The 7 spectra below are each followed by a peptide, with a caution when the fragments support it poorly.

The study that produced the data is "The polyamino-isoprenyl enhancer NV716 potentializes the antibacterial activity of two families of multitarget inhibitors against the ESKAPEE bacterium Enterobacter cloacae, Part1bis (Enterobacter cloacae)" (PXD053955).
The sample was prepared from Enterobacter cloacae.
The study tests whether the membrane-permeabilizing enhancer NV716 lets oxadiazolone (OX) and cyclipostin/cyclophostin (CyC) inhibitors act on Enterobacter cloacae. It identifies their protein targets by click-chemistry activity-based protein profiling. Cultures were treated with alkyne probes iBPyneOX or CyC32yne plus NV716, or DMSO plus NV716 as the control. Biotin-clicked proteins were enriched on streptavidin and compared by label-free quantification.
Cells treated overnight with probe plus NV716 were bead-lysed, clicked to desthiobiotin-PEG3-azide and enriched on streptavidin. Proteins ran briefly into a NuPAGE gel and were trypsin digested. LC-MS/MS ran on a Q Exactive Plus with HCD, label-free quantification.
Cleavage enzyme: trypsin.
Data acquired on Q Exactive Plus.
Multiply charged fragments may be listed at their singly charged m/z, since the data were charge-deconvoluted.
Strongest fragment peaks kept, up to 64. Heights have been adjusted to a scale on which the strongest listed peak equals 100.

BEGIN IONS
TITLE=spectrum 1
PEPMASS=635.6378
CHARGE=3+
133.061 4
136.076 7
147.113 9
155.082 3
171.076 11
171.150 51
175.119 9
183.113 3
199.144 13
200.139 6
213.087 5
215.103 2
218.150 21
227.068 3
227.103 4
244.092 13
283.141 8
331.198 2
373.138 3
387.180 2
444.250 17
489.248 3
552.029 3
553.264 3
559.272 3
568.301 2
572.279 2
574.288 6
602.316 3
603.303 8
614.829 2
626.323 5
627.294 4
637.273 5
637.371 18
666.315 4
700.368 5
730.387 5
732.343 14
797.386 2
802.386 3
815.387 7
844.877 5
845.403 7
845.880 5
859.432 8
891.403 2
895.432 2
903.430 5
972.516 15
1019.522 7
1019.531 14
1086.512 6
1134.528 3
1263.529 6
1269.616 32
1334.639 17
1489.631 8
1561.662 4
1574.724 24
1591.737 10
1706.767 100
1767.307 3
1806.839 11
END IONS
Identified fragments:
y1 +K: 147.113
y2 +A: 218.150
y4 +PE: 444.250
y9: 1019.531
y11^2 +AD: 603.303
y12 +E: 1334.639
y13^2 +E: 732.343
y14 +Q: 1591.737
y15 +D: 1706.767
y16^2 +V: 903.430
b2 +VV: 199.144
y2-H2O: 200.139
y10-NH3^2: 559.272
y14-NH3: 1574.724
y15-H2O^2: 844.877
b5-H2O: 553.264
a2: 171.150
int(VD): 215.103
int(PE): 227.103
int(DQ): 244.092
int(DQE): 373.138
Putative peptide: VVDQEEADGRFNTPEAK
Confidence in the match: 0.99
Modifications: none
Molecular formula: C80H125N23O31

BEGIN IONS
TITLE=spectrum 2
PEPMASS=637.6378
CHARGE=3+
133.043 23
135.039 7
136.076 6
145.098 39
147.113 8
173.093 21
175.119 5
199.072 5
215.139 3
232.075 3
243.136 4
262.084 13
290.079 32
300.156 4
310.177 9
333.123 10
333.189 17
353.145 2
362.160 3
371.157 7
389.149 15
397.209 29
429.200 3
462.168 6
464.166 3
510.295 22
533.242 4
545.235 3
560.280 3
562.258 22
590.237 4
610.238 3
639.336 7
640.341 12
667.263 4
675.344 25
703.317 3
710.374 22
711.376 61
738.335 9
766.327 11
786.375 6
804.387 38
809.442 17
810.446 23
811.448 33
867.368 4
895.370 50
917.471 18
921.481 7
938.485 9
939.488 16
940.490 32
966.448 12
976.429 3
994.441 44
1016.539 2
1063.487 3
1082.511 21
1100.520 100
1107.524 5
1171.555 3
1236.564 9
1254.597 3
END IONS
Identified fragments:
y1 +R: 175.119
y3 +GT: 333.189
y5 +ND: 562.258
y6 +I: 675.344
y7 +E: 804.387
y8 +I: 917.471
y9 +V: 1016.539
b5: 610.238
b6 +G: 667.263
b7 +V: 766.327
b8 +E: 895.370
b9 +V: 994.441
b10 +I: 1107.524
b11 +E: 1236.564
y5-NH3: 545.235
y7-H2O: 786.375
b9-H2O: 976.429
a7: 738.335
a8: 867.368
a9: 966.448
imm Y: 136.076
Putative peptide: GDYHHGVEVIEINDGTR
Confidence in the match: 0.99
Modifications: none
Molecular formula: C81H123N25O29

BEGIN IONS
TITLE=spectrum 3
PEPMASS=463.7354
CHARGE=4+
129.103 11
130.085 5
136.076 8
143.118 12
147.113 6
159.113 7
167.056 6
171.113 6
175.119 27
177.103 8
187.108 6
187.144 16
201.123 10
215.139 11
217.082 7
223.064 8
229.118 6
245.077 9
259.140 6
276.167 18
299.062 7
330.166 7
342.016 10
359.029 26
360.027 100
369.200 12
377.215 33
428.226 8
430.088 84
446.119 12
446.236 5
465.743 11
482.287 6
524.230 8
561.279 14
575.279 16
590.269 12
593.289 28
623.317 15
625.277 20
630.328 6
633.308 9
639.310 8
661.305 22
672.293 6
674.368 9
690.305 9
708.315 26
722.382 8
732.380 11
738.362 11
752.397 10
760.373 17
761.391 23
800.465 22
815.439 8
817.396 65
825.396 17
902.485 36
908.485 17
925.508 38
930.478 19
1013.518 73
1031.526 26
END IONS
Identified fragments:
y1 +R: 175.119
y2 +T: 276.167
y3 +T: 377.215
y5 +ES: 593.289
y6 +D: 708.315
b5: 590.269
b6 +A: 661.305
b7 +V: 760.373
b8 +G: 817.396
b9 +I: 930.478
b9^2: 465.743
b10 +T: 1031.526
b12^2 +LD: 630.328
b14^2 +ES: 738.362
y2-NH3: 259.140
y4-H2O: 446.236
y5-H2O: 575.279
y6-H2O: 690.305
y12-NH3^2: 623.317
b10-H2O: 1013.518
a6: 633.308
a7: 732.380
a9: 902.485
int(TLD): 330.166
Putative peptide: SDIHHAVGITLDESTTR
Confidence in the match: 0.99
Modifications: none
Molecular formula: C77H126N24O29
Species: Enterobacter cloacae

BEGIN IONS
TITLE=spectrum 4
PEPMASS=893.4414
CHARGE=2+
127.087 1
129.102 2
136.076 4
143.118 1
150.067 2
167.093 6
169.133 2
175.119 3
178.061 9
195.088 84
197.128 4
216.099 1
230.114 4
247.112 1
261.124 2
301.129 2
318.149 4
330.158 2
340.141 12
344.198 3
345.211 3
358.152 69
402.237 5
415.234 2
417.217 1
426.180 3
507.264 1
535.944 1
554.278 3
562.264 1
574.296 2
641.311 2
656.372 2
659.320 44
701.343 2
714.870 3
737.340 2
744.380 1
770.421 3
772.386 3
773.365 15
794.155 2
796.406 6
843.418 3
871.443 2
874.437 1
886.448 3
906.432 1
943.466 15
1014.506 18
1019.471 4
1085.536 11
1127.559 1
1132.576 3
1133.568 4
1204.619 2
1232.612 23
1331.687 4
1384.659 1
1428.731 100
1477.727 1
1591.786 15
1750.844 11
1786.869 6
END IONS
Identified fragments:
y3 +PTK: 345.211
y4 +G: 402.237
y5 +C[Carbamidomethyl]: 562.264
y6 +P: 659.320
y7 +N: 773.365
y8 +L: 886.448
y9 +G: 943.466
y10 +A: 1014.506
y11 +A: 1085.536
y12 +F: 1232.612
y13 +V: 1331.687
y14 +P: 1428.731
y14^2: 714.870
y15 +Y: 1591.786
y15^2: 796.406
b2 +GH: 195.088
b3 +Y: 358.152
b5 +PV: 554.278
b6 +F: 701.343
b7 +A: 772.386
b8 +A: 843.418
b10^2 +GL: 507.264
b11 +N: 1127.559
b13 +PC[Carbamidomethyl]: 1384.659
y1-H2O: 129.102
y6-H2O: 641.311
b3-H2O: 340.141
a2: 167.093
a3: 330.158
a7: 744.380
int(PV-CO): 169.133
int(PV): 197.128
int(YP): 261.124
int(HY): 301.129
int(PVF): 344.198
int(PVFA): 415.234
imm Y: 136.076
Putative peptide: GHYPVFAAGLNPC[Carbamidomethyl]GPTK
Confidence in the match: 0.99
Modifications: carbamidomethylation on C13
Molecular formula: C81H120N22O22S
Species: Enterobacter cloacae

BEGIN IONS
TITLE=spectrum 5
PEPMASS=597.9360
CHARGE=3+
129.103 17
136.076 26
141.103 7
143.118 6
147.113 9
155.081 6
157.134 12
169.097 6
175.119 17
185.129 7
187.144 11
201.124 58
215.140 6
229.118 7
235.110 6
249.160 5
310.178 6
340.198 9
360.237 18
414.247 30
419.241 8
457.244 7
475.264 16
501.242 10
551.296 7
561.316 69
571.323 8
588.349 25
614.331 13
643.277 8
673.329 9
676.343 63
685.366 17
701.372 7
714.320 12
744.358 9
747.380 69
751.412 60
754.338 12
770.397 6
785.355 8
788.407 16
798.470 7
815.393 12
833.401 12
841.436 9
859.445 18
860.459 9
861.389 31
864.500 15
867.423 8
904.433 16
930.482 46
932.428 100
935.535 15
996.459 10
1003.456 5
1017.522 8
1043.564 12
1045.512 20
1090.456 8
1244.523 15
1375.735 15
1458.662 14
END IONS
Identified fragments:
y1 +R: 175.119
b7: 747.380
b3-H2O: 340.198
b9-NH3: 932.428
imm Y: 136.076
Putative peptide: KQTGGFQDSYDFDQR
Confidence in the match: 0.60

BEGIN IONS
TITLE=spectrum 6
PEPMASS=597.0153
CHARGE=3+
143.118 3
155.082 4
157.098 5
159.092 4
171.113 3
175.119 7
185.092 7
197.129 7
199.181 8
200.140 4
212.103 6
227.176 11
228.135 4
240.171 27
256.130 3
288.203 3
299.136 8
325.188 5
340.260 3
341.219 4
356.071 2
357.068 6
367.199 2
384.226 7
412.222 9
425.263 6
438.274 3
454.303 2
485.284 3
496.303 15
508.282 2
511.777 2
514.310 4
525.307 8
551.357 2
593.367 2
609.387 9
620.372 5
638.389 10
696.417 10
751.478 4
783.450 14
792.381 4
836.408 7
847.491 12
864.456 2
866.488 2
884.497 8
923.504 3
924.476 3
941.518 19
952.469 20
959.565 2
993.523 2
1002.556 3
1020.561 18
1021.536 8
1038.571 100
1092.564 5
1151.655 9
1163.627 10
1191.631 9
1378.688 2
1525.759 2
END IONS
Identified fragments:
y1 +R: 175.119
y2 +L: 288.203
y3 +H: 425.263
y4 +A: 496.303
y5 +L: 609.387
y6 +S: 696.417
y7 +S: 783.450
y8 +T: 884.497
y9 +G: 941.518
y10 +P: 1038.571
y11 +I: 1151.655
b2 +SP: 185.092
b3 +N: 299.136
b4 +I: 412.222
b5 +L: 525.307
b6 +L: 638.389
b7 +I: 751.478
y8-H2O: 866.488
y9-H2O: 923.504
y10-H2O: 1020.561
y10-NH3: 1021.536
b5-NH3: 508.282
b6-H2O: 620.372
b12-NH3: 1163.627
a2: 157.098
a4: 384.226
int(PG): 155.082
int(IL-CO): 199.181
int(NI-CO): 200.140
int(PN): 212.103
int(IL): 227.176
int(NI): 228.135
int(PGT): 256.130
int(PNI): 325.188
int(ILL): 340.260
int(NIL): 341.219
int(PNIL): 438.274
int(NILL): 454.303
int(PNILL): 551.357
Putative peptide: SPNILLIPGTSSLAHLR
Confidence in the match: 0.99
Modifications: none
Molecular formula: C80H137N23O23
Species: Enterobacter cloacae

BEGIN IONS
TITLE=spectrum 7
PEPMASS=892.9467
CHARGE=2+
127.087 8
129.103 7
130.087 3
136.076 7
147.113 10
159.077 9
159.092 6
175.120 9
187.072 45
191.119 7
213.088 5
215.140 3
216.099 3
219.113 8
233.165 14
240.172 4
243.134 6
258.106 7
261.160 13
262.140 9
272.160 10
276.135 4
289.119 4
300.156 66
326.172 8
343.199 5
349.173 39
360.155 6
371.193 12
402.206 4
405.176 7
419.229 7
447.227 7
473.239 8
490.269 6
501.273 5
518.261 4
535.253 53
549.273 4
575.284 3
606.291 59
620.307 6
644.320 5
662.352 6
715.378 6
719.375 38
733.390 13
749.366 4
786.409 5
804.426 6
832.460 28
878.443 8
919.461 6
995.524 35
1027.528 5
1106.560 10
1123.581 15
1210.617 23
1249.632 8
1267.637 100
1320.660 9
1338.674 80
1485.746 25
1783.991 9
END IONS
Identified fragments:
y1 +K: 147.113
y2 +D: 262.140
y3 +S: 349.173
y4 +W: 535.253
y5 +A: 606.291
y6 +L: 719.375
y7 +L: 832.460
y8 +Y: 995.524
y9 +Q: 1123.581
y10 +S: 1210.617
y11 +G: 1267.637
y12 +A: 1338.674
y13 +F: 1485.746
b2 +GE: 187.072
b3 +L: 300.156
b4 +F: 447.227
b5 +A: 518.261
b6 +G: 575.284
y1-H2O: 129.103
y1-NH3: 130.087
y9-NH3: 1106.560
y11-H2O: 1249.632
y12-H2O: 1320.660
a2: 159.077
a3: 272.160
a4: 419.229
a5: 490.269
int(FA-CO): 191.119
int(EL-CO): 215.140
int(SQ): 216.099
int(FA): 219.113
int(LF-CO): 233.165
int(EL): 243.134
int(LF): 261.160
int(FAG): 276.135
imm Y: 136.076
imm W: 159.092
Putative peptide: GELFAGSQYLLAWSDK
Confidence in the match: 0.99
Modifications: none
Molecular formula: C83H121N19O25
Species: Enterobacter cloacae